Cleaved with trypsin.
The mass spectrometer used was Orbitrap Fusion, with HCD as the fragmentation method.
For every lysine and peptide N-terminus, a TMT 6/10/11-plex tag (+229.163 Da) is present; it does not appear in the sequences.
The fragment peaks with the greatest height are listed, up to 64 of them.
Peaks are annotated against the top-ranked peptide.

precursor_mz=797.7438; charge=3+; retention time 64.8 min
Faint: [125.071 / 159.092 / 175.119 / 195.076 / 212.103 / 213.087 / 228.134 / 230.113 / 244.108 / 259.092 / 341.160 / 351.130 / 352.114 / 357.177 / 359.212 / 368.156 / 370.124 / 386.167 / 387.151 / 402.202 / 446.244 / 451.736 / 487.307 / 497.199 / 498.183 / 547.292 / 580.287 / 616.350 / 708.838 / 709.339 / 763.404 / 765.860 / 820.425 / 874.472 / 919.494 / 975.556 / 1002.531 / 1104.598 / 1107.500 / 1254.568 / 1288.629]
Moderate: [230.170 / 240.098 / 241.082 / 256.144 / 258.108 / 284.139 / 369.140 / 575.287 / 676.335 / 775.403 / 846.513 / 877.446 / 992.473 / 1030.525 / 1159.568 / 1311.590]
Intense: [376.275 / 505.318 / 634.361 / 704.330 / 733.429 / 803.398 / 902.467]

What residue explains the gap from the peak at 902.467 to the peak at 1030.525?
The two peaks differ by 128.058; this matches glutamine (Q), residue mass 128.059.

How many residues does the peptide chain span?
A total of 16 residues.

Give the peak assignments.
[(228.134, "internal VQ"), (230.113, "internal QE-CO"), (230.170, "tag ion"), (240.098, "internal QE-H2O"), (241.082, "internal EE-H2O"), (258.108, "internal QE"), (259.092, "internal EE"), (357.177, "internal VQE"), (359.212, "b1"), (368.156, "internal QEQ-H2O"), (369.140, "internal EQE-H2O"), (376.275, "y1"), (386.167, "internal QEQ"), (387.151, "internal EQE"), (446.244, "b2"), (487.307, "y2-H2O"), (505.318, "y2"), (547.292, "a3"), (575.287, "b3"), (616.350, "y3-H2O"), (634.361, "y3"), (676.335, "a4"), (704.330, "b4"), (733.429, "y4"), (775.403, "a5"), (803.398, "b5"), (846.513, "y5"), (874.472, "a6"), (902.467, "b6"), (975.556, "y6"), (1002.531, "a7"), (1030.525, "b7"), (1104.598, "y7"), (1159.568, "b8")]

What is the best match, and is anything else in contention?
ESEEVVQEQEEIVEEK [0.99]

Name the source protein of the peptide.
Titin (sls, Q9I7U4), residues 5742 to 5757.